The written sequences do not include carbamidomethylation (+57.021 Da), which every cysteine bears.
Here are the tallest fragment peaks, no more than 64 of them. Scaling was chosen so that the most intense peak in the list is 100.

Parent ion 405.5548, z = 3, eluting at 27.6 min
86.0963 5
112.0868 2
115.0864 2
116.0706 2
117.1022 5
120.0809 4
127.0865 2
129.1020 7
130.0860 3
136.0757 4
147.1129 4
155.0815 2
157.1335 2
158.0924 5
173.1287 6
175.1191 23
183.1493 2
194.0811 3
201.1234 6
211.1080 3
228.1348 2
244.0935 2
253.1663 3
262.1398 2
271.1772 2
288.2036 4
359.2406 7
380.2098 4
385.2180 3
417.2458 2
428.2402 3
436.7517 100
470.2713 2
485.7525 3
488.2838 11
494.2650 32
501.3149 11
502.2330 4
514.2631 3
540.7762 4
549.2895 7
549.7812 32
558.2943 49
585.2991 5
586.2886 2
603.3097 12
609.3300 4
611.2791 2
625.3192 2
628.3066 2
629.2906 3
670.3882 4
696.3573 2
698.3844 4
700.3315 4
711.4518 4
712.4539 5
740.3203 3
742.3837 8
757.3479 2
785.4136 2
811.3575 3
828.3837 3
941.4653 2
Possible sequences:
- VQDIRDEALR | firm
Molecular formula: C50H87N17O18 | Calculated monoisotopic mass: 1213.6415 Da | Mass error: +0.9 ppm | Intensity explained: 71% | Bond coverage: 9 of 9 | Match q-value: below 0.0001 | Observed mass: 1213.643 Da | Residues whose order the peaks leave open: none
Interpreted peaks:
- immonium L/I, 86.0963
- immonium R-17, 112.0868
- y1-17, 158.0924
- y1, 175.1191
- b2-17, 211.1080
- b2, 228.1348
- int(QD), 244.0935
- y2-17, 271.1772
- y2, 288.2036
- y3, 359.2406
- y6^2, 380.2098
- int(DIR), 385.2180
- y7-17^2, 428.2402
- y7^2, 436.7517
- y4-18, 470.2713
- y8-17^2, 485.7525
- y4, 488.2838
- y8^2, 494.2650
- int(IRDE), 514.2631
- y9-18^2, 549.2895
- y9-17^2, 549.7812
- y9^2, 558.2943
- y5-18, 585.2991
- y5-17, 586.2886
- y5, 603.3097
- y6-17, 742.3837

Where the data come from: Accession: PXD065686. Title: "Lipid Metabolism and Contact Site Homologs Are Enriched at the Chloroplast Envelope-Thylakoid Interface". The sample analysed here came from Lathyrus oleraceus. The study asks how lipids move from the chloroplast envelope to the thylakoid membrane, testing for direct membrane contacts. Pea chloroplast membranes were split into inner envelope and thylakoid fractions and then separated on continuous sucrose gradients. Serial gradient fractions were profiled by proteomics to find proteins enriched in an intermediate-density membrane population. Pea chloroplasts were lysed, and membranes were separated on discontinuous then continuous sucrose gradients. Fractions were TCA-precipitated, gel-loaded and digested in-gel with trypsin. Peptides were run by nano-LC-MS/MS on a CSH C18 column with an Orbitrap Eclipse and searched with Mascot. Experimental condition: material: chloroplast membrane fraction; extract: sucrose gradient membrane fraction, in-gel tryptic digest. Cleaved with trypsin. Instrument = Orbitrap Eclipse.